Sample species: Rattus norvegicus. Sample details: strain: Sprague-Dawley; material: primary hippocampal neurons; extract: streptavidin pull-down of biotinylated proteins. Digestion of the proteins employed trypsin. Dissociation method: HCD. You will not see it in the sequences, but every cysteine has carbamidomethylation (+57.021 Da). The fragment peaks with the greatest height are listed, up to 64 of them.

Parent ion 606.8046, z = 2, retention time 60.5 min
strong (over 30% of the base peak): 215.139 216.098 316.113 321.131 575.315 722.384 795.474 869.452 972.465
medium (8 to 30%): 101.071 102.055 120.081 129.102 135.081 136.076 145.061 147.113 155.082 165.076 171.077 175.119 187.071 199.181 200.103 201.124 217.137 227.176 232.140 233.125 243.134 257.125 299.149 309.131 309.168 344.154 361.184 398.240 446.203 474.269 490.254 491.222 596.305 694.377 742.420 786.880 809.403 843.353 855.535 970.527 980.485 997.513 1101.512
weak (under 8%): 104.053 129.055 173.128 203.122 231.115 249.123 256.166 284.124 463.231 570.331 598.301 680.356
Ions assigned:
y1: 175.119
y2: 232.140
y3: 361.184
y4: 474.269
y5: 575.315
y6: 722.384
y7: 869.452
y8: 997.513
b2: 145.061
b3: 216.098
b4: 344.154
b5: 491.222
y8-NH3: 980.485
y8-H2O(2+): 490.254
a5: 463.231
EG internal: 187.071
AQ internal: 200.103
TL internal: 215.139
FT-H2O internal: 231.115
FT internal: 249.123
GAQ internal: 257.125
imm(Q): 101.071
imm(E): 102.055
imm(F): 120.081
Shortlist: {"SGAQFFTLEGR": 0.99}
Precursor mass error: +1.0 ppm
Intensity explained: 53%
Taxon: Rattus norvegicus
Precursor neutral mass: 1211.595 Da
Order not fixed by the main ion series: S1-G2
Probably mixed in: IEYDTFGELK [z=2] - y1 147.113, b2 243.134, y6 694.377, y7 809.403, y8 972.465, y9 1101.512